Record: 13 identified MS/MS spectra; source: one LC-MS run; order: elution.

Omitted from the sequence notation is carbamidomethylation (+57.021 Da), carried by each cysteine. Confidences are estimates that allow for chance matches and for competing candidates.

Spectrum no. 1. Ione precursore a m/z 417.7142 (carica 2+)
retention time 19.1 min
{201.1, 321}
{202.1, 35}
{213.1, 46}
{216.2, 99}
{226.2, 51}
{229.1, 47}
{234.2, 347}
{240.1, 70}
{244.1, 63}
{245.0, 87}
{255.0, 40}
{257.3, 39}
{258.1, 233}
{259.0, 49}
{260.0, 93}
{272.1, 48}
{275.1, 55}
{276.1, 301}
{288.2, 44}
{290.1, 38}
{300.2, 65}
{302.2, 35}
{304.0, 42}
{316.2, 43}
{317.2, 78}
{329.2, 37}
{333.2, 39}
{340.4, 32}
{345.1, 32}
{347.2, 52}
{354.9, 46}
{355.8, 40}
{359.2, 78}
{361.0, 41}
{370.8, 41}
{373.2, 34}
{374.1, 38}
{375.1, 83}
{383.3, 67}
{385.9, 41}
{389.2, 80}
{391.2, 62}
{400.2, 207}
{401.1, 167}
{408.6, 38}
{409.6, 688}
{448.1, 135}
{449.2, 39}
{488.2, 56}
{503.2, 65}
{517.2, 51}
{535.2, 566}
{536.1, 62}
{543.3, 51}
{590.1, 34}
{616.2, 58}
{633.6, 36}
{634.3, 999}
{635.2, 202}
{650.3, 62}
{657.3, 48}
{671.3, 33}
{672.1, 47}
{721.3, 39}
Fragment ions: y2 (276.1); y3 (391.2); y4 (448.1); y5 (535.2); y6 (634.3); b2 (201.1); b3 (300.2); y2-H2O (258.1); y5-H2O (517.2); y6-H2O (616.2); a3 (272.1); parent-NH3++ (409.6); y4 iso1 (449.2); y5 iso1 (536.1); y6 iso1 (635.2)
Peptide: SLVSGDEK (prob. 99%)
Monoisotopic mass: 833.4131 Da
Precursor neutral mass: 833.414 Da

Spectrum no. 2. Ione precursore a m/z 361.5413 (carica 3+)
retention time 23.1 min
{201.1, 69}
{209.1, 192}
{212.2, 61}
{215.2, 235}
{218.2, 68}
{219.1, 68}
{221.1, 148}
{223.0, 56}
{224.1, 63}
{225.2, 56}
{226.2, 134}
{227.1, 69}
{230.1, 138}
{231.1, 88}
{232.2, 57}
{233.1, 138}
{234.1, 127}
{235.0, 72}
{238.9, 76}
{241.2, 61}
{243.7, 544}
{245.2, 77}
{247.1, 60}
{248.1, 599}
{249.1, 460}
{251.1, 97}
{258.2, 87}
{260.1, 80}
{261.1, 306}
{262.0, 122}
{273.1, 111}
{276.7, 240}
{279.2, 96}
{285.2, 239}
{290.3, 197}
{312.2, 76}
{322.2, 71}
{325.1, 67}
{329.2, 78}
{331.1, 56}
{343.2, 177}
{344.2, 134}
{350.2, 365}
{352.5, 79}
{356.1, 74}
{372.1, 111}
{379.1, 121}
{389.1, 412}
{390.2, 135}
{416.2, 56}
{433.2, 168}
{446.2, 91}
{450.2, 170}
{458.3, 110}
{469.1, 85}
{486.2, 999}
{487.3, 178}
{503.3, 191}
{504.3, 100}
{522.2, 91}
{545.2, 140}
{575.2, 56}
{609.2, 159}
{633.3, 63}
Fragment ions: y3 (389.1); y4 (486.2); y4++ (243.7); y5 (633.3); b3 (379.1); b4 (450.2); y2-NH3 (273.1); y3-NH3 (372.1); b2-H2O (224.1); b5-H2O++ or y2 (290.3); y3 iso1 (390.2); y4 iso1 (487.3)
Peptide: KIHAFPVDR (prob. 95%)
Monoisotopic mass: 1081.6033 Da
Precursor neutral mass: 1081.602 Da

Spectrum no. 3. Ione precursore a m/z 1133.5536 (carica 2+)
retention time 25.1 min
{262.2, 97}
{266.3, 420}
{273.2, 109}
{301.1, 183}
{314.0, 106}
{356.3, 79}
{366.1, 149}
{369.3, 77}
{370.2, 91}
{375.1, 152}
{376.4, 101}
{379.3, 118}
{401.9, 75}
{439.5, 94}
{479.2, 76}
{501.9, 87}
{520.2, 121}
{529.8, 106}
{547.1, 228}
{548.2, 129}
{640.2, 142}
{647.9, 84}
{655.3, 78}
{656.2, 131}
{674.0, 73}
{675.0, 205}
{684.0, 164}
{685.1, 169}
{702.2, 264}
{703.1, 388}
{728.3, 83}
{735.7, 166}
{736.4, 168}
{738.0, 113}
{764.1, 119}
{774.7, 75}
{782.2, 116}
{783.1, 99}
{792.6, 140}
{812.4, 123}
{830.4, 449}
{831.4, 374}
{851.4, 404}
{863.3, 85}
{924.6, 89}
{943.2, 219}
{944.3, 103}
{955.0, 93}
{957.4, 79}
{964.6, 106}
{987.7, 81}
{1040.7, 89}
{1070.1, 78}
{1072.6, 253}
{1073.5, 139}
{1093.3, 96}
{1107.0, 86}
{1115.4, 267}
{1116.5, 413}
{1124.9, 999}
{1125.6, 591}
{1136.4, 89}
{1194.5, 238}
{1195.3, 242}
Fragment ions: y2 (262.2); y3 (375.1); y9 (863.3); y10 (964.6); y11 (1093.3); y12 (1194.5); y16++ (851.4); y19++ (1040.7); b3 (301.1); b4 (401.9); b6 (702.2); b7 (830.4); b8 (943.2); b9 (1072.6); b6-NH3 (685.1); b7-H2O (812.4); a3 (273.2); a6 (674.0); b5-H2O or y5 (547.1); parent-H2O++ (1124.9); b8 iso1 (944.3); b9 iso1 (1073.5)
Peptide: EGNTYHKIETETGASTATISR (prob. 99%)
Monoisotopic mass: 2265.0873 Da
Precursor neutral mass: 2265.093 Da

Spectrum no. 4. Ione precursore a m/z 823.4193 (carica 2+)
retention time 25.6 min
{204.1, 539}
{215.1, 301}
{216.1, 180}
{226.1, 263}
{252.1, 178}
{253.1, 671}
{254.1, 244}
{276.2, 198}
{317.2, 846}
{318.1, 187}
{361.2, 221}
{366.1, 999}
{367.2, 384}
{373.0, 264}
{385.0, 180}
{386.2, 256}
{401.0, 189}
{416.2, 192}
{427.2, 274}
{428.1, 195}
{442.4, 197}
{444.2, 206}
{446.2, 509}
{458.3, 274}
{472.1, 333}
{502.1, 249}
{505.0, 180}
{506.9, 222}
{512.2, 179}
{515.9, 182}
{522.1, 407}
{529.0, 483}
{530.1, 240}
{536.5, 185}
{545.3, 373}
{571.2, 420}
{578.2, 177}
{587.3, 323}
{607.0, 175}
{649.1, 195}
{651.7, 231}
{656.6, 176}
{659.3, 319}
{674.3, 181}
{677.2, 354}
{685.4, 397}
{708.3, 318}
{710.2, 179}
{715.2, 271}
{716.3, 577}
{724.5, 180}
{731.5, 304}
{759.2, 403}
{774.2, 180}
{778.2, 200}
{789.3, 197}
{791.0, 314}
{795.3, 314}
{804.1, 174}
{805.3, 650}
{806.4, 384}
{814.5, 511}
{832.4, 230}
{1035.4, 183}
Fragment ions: y2 (204.1); y3 (317.2); y4 (446.2); y5 (545.3); y6 (674.3); y7 (731.5); y7++ (366.1); y8 (832.4); y13++ (716.3); b2 (215.1); b4 (472.1); b5 (587.3); b8++ (458.3); a4 (444.2); parent-H2O++ (814.5)
Peptide: VDKEDVQTGEVEIGK (prob. 98%)
Monoisotopic mass: 1644.8206 Da
Precursor neutral mass: 1644.824 Da

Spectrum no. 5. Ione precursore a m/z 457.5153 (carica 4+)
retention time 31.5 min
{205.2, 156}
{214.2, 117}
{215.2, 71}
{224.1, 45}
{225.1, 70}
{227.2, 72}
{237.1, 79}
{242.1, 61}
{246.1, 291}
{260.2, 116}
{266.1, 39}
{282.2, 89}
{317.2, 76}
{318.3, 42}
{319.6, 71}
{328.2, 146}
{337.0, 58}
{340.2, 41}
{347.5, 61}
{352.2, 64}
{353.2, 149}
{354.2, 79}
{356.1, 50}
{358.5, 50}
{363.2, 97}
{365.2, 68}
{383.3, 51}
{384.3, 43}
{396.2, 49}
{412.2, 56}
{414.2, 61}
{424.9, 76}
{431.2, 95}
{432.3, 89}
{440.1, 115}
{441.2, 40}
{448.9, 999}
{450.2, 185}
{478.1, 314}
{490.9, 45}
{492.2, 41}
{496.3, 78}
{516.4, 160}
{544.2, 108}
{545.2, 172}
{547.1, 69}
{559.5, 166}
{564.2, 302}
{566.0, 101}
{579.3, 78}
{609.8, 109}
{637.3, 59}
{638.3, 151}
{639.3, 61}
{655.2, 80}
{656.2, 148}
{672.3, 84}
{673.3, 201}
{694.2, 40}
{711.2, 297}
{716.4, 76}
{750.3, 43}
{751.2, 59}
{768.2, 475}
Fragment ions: y3 (412.2); y5 (638.3); y8++ (478.1); y9++ (559.5); y10++ (609.8); b3 (282.2); b5 (496.3); b14-H2O++ (768.2); y5 iso1 (639.3)
Peptide: LPAITLTYSTKPEHKK (prob. 95%)
Monoisotopic mass: 1826.0302 Da
Precursor neutral mass: 1826.032 Da

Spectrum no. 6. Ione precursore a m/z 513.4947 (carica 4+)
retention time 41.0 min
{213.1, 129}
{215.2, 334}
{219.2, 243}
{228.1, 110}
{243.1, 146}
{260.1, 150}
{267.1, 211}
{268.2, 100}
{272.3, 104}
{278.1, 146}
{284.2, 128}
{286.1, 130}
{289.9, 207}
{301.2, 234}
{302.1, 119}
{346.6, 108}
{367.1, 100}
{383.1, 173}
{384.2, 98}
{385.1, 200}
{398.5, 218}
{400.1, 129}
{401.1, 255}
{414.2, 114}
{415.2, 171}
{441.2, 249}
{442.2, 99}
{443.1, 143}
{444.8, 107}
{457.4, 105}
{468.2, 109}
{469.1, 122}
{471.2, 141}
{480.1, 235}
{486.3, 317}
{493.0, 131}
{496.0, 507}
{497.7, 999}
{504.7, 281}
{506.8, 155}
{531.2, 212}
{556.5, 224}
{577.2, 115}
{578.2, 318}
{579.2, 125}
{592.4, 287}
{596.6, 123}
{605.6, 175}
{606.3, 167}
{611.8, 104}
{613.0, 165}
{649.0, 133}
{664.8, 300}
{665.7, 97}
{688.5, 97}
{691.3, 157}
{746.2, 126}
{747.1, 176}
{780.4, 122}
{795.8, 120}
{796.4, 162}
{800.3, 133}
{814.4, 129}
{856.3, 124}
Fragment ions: y2 (278.1); y3 (441.2); y4 (578.2); y5 (691.3); y9++ (596.6); y10++ (664.8); y12++ (795.8); b2 (219.2); b8-H2O++ (486.3); y3 iso1 (442.2); y4 iso1 (579.2)
Peptide: AM[+15.9949]EIVYHEEELLHYMK (prob. 99%)
Monoisotopic mass: 2049.9540 Da
Precursor neutral mass: 2049.950 Da

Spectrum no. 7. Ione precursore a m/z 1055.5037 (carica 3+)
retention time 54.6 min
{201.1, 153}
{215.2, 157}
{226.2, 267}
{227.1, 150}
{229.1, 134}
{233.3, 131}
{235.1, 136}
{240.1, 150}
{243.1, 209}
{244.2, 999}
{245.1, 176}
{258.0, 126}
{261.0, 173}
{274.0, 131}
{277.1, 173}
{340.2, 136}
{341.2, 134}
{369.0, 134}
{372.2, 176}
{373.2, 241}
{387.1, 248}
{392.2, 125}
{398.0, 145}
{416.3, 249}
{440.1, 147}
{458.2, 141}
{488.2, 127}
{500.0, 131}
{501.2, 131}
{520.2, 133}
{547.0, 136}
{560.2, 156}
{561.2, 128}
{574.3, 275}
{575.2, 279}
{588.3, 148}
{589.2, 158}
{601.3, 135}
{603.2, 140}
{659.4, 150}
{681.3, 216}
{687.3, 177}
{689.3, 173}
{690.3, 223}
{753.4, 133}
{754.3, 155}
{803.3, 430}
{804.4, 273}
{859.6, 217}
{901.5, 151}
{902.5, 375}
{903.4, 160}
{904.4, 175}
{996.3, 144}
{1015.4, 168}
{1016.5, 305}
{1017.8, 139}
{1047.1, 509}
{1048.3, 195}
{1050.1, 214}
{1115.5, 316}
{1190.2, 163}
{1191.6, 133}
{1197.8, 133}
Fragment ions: y2 (244.2); y4 (416.3); y6 (588.3); y7 (659.4); y9 (859.6); y20++ (1115.5); b2 (201.1); b3 (258.0); b4 (373.2); b6 (601.3); y2-H2O (226.2); b3-H2O (240.1); b16-H2O++ (902.5); y14++ or y8-H2O (754.3)
Peptide: VTGDIDFSTHPMLEDYSFLHSIAGDATPK (prob. 90%)
Monoisotopic mass: 3163.4808 Da
Precursor neutral mass: 3163.489 Da

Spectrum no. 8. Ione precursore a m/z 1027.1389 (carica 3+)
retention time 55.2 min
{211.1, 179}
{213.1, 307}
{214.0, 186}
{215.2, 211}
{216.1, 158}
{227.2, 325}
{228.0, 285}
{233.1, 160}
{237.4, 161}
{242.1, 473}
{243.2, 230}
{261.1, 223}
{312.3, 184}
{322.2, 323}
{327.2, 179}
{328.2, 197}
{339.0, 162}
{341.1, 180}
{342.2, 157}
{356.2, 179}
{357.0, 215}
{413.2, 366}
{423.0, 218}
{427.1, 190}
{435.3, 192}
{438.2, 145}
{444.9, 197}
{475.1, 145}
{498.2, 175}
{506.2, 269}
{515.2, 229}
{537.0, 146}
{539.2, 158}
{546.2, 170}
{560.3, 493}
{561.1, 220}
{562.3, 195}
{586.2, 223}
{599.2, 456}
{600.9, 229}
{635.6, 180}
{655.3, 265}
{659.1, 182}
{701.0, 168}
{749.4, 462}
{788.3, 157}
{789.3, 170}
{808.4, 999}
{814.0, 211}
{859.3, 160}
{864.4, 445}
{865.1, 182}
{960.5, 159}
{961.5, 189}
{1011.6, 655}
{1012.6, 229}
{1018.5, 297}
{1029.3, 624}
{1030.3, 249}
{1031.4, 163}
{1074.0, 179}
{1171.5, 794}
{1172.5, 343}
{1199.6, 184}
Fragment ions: y2 (322.2); y3 (435.3); y4 (506.2); y6 (749.4); y7 (864.4); y8 (1011.6); y9 (1171.5); y9++ (586.2); b9++ (515.2); b15-H2O++ (814.0); y8 iso1 (1012.6); y9 iso1 (1172.5)
Peptide: DASEEERLVTEINTGTYCFDNEALFR (prob. 90%)
Monoisotopic mass: 3078.3877 Da
Precursor neutral mass: 3078.395 Da

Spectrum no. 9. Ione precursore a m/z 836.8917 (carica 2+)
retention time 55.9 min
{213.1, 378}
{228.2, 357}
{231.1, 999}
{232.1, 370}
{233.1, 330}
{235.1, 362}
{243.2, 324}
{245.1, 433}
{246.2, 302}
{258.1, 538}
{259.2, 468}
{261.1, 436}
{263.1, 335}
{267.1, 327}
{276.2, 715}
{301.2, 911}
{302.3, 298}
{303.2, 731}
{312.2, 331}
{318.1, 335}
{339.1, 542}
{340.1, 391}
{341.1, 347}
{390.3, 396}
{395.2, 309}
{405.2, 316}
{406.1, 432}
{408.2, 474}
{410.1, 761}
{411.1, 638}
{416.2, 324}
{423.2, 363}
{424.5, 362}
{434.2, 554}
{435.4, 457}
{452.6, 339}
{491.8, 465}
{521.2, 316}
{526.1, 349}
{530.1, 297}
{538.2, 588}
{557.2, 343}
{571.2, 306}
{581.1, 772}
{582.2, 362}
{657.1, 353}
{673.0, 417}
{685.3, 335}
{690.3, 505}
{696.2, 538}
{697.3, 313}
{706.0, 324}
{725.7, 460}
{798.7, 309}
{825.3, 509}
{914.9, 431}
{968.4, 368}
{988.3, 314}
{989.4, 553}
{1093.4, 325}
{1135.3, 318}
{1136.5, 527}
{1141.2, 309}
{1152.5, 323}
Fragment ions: y3 (303.2); y4 (434.2); y5 (581.1); y6 (696.2); y7 (825.3); y8 (988.3); y9 (1135.3); b2 (276.2); b3 (423.2); b4 (538.2); b5 (685.3); b3-NH3 (406.1); a3 (395.2); y5 iso1 (582.2); y6 iso1 (697.3)
Peptide: KFFDFYEDFMGVK (prob. 99%)
Monoisotopic mass: 1671.7643 Da
Precursor neutral mass: 1671.769 Da

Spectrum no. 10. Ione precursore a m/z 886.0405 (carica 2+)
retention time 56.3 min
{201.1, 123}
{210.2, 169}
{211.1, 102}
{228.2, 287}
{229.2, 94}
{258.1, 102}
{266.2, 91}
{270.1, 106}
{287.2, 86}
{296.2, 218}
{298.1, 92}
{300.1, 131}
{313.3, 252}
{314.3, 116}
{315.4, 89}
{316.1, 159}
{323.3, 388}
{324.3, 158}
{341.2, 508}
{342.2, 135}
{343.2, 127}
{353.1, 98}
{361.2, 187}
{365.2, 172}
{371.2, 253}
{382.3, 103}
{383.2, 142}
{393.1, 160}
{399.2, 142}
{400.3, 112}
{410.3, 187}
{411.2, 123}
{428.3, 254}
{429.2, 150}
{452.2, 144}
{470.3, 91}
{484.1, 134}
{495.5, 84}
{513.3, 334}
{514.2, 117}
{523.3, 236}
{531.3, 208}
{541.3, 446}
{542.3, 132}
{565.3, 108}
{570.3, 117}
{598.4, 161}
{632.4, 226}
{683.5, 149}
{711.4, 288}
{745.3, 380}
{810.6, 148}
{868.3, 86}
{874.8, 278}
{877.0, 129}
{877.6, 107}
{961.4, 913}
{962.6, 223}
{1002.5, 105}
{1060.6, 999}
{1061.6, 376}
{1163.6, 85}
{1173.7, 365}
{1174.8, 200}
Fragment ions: y3 (361.2); y5 (531.3); y6 (632.4); y7 (745.3); y9 (961.4); y10 (1060.6); y11 (1173.7); b2 (228.2); b3 (341.2); b4 (428.3); b5 (541.3); b6 (598.4); b7 (711.4); b8 (810.6); b2-H2O (210.2); b3-H2O (323.3); b4-H2O (410.3); b5-H2O (523.3); a3 (313.3); a6 (570.3); a7 (683.5); y5-H2O or a5 (513.3); parent-H2O++ (877.0); b5 iso1 (542.3); y10 iso1 (1061.6); y11 iso1 (1174.8)
Peptide: KVISIGIVSELTGLSVR (prob. 99%)
Monoisotopic mass: 1770.0615 Da
Precursor neutral mass: 1770.066 Da

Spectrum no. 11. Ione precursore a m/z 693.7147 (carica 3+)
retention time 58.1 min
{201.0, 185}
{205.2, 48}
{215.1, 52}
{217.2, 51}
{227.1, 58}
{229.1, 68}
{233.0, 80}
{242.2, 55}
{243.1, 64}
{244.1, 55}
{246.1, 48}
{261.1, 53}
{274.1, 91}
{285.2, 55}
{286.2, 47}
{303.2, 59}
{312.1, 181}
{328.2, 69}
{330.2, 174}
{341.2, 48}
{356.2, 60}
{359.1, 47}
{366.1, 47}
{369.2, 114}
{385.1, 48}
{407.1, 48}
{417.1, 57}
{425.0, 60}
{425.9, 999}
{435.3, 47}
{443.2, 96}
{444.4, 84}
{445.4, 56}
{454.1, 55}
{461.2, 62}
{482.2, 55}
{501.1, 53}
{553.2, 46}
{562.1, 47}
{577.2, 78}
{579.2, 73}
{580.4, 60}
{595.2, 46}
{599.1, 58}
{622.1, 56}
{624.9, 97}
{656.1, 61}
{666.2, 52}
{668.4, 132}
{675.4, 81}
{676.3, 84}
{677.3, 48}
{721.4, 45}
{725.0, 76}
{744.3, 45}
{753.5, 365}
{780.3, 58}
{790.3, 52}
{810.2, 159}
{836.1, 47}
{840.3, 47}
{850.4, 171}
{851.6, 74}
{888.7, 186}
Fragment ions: y2 (274.1); y7 (850.4); y7++ (425.9); y11++ (624.9); y12++ (668.4); y13++ (725.0); y15++ (810.2); b2 (229.1); b3 (330.2); b4 (461.2); b7 (744.3); b9 (888.7); b3-H2O (312.1); b4-H2O (443.2); a2 (201.0); y6 or y14++ (753.5); y7 iso1 (851.6)
Peptide: DLTMLGLSGIIDPPRPEVR (prob. 99%)
Monoisotopic mass: 2078.1194 Da
Precursor neutral mass: 2078.122 Da

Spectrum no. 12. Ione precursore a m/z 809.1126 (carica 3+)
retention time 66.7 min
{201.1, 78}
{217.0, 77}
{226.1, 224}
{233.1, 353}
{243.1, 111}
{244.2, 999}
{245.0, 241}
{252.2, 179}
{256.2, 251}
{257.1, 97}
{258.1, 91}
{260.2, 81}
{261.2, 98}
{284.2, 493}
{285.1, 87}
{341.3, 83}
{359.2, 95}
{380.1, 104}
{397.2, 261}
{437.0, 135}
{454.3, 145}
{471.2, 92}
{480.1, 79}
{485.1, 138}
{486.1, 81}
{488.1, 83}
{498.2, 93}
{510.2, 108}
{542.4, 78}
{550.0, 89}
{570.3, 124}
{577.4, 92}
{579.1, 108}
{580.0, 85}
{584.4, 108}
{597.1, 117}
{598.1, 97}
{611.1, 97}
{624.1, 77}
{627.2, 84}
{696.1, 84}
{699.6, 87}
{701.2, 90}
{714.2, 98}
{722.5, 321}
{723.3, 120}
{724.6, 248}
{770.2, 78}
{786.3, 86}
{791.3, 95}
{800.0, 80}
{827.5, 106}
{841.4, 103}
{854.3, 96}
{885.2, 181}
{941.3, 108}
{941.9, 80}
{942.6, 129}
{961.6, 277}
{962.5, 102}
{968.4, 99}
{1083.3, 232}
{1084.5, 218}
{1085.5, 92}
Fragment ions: y2 (244.2); y3 (359.2); y7 (827.5); y8 (942.6); y16++ (885.2); y19+++ (722.5); b2 (261.2); b14++ (800.0); y2-H2O (226.1); b2-H2O (243.1); a2 (233.1)
Peptide: LFPWLTVEQNIAADLNLKDPK (prob. 90%)
Monoisotopic mass: 2424.3053 Da
Precursor neutral mass: 2424.316 Da

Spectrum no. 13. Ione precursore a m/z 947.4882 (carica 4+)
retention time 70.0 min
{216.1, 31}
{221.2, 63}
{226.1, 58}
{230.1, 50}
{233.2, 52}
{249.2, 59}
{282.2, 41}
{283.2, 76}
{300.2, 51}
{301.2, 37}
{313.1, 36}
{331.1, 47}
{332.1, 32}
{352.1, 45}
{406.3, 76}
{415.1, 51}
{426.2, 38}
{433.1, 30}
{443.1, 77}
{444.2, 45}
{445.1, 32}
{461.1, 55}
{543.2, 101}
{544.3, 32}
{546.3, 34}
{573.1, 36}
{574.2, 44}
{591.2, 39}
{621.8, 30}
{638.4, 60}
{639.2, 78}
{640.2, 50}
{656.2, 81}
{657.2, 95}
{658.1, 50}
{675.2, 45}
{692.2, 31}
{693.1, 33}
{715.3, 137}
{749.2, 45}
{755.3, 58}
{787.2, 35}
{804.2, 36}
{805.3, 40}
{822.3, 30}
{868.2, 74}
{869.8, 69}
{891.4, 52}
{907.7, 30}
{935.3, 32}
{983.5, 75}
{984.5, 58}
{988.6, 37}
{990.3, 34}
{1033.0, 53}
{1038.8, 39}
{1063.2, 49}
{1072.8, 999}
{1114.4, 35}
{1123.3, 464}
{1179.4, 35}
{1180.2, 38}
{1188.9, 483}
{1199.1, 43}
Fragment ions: y4 (406.3); y5 (543.2); y6 (656.2); y7 (755.3); y9 (983.5); y20+++ (715.3); b4 (461.1); b5 (574.2); b6 (675.2); b7 (822.3); b8 (935.3); y2-H2O (230.1); b2-H2O (226.1); b4-H2O (443.1); b6-H2O (657.2); b7-H2O (804.2); b7-NH3 (805.3); a2 (216.1); y5 iso1 (544.3); y9 iso1 (984.5)
Peptide: ENGCLTFLDNTFMTPALQRPLDLGVDIVLHSATK (prob. 90%)
Monoisotopic mass: 3785.9121 Da
Precursor neutral mass: 3785.924 Da

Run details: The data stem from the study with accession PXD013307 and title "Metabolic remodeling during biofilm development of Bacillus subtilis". The specimen is from Bacillus subtilis subsp. subtilis NCIB 3610 = ATCC 6051 = DSM 10. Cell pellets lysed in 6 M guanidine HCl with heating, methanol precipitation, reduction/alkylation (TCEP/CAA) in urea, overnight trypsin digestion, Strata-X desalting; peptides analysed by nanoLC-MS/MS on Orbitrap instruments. The sample: strain: NCIB 3610; material: pellicle biofilm cells; time: 28 h. Proteolysis: trypsin. Fragmentation method: HCD. MS2 resolution: low (0.5 m/z tolerance).